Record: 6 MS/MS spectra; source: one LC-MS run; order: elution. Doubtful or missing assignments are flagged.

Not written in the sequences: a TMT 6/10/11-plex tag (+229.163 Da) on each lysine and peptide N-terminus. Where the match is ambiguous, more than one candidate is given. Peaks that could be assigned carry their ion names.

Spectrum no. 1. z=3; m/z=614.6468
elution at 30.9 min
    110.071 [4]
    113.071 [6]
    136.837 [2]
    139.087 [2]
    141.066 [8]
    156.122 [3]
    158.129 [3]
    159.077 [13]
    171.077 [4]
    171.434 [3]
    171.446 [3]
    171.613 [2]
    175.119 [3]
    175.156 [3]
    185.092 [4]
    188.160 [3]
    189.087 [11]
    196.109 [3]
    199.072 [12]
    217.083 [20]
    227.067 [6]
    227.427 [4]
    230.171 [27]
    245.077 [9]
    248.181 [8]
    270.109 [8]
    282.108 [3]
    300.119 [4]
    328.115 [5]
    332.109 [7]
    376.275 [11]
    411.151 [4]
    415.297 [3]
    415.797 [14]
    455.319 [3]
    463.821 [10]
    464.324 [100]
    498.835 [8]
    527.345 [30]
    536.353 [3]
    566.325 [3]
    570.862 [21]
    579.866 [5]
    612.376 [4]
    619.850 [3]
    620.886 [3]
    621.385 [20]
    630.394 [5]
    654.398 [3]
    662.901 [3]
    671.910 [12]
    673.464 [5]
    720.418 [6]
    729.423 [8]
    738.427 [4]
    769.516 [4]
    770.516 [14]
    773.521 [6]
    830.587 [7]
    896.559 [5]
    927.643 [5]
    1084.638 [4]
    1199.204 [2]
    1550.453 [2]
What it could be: unidentified

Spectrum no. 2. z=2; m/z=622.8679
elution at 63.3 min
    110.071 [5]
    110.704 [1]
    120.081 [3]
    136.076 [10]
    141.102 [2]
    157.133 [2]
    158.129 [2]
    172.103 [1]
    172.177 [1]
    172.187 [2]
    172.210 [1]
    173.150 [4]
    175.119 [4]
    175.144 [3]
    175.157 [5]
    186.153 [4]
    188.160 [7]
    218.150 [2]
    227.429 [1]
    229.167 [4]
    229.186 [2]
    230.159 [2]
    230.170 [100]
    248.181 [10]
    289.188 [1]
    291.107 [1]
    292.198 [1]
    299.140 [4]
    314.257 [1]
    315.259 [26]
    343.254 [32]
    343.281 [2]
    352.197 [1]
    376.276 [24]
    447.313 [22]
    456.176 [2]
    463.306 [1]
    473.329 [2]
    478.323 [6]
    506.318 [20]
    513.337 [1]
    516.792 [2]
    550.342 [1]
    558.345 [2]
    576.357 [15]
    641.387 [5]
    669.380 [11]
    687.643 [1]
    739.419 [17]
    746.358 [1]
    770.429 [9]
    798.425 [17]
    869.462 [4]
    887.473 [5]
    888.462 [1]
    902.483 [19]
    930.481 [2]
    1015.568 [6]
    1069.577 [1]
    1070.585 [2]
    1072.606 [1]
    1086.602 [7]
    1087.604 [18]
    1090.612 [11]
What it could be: unknown

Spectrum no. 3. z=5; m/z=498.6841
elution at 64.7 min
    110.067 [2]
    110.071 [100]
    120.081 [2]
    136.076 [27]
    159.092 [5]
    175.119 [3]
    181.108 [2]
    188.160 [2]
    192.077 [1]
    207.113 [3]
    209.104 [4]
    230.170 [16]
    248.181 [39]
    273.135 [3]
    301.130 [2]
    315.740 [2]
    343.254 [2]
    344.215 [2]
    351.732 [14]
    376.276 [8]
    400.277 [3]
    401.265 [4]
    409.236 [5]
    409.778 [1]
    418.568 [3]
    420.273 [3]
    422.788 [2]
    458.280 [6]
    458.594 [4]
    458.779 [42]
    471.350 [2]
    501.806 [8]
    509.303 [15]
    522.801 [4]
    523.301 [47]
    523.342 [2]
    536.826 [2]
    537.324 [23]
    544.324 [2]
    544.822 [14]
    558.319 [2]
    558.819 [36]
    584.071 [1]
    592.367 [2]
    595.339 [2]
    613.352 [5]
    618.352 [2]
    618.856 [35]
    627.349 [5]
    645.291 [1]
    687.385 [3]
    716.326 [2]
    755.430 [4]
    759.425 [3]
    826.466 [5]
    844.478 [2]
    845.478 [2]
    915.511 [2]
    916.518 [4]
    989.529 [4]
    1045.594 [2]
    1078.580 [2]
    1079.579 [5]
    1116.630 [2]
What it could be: no peptide assigned

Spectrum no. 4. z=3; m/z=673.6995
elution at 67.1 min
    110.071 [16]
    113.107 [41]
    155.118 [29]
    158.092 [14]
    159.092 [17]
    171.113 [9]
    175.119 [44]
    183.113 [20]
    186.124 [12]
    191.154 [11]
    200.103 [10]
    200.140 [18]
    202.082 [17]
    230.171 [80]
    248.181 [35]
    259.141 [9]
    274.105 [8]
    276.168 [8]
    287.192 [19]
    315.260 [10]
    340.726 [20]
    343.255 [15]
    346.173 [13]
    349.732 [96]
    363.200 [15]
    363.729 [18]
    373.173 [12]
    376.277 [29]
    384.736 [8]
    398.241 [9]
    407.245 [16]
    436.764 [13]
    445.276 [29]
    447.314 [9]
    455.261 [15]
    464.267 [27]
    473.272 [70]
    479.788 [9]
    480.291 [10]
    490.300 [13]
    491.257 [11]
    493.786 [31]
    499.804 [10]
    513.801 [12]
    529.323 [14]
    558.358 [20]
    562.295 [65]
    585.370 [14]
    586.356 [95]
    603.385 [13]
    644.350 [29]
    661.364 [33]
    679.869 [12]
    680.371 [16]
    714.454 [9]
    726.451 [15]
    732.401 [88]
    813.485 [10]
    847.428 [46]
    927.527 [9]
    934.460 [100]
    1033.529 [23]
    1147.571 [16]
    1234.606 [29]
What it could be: unknown

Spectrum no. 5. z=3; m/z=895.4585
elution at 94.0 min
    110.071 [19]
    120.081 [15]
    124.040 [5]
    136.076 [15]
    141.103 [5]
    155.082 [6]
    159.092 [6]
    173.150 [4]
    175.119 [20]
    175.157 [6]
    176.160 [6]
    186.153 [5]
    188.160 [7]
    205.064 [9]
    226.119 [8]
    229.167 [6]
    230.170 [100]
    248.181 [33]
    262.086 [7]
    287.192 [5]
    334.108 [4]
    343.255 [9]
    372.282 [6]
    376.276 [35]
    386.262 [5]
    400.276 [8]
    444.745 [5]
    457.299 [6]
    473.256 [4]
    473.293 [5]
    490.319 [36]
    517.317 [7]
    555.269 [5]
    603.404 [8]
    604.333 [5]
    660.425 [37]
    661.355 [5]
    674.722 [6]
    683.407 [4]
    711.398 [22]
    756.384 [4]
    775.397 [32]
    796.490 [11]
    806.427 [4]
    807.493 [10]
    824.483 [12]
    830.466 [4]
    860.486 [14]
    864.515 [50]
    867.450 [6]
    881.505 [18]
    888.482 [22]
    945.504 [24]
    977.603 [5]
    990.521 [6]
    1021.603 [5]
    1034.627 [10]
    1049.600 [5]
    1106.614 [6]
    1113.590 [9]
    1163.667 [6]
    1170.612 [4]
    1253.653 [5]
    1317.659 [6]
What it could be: no reliable match

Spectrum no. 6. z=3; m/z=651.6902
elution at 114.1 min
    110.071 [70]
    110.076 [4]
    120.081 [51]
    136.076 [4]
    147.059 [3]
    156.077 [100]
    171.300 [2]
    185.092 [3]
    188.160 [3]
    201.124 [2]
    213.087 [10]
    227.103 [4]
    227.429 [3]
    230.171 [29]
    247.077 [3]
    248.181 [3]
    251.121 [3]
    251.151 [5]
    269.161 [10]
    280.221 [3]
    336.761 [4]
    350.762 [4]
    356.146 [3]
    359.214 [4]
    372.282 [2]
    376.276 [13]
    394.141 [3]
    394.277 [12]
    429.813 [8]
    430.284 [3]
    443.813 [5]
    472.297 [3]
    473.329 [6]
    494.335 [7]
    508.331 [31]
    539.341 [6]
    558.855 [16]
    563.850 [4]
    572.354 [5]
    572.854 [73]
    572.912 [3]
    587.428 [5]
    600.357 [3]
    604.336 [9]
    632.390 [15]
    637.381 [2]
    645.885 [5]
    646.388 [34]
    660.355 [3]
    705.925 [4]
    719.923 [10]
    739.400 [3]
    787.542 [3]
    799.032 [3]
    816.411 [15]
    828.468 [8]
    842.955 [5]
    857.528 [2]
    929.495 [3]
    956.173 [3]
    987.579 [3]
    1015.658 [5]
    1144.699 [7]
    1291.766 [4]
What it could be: unidentified

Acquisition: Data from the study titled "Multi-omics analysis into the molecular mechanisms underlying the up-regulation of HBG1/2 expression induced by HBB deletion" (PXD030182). Derived from Homo sapiens. Sample details: strain: HUDEP2; material: cells; mixed conditions: wild type and HBB knockout. Digestion of the proteins employed trypsin. Acquisition: HCD on LTQ Orbitrap.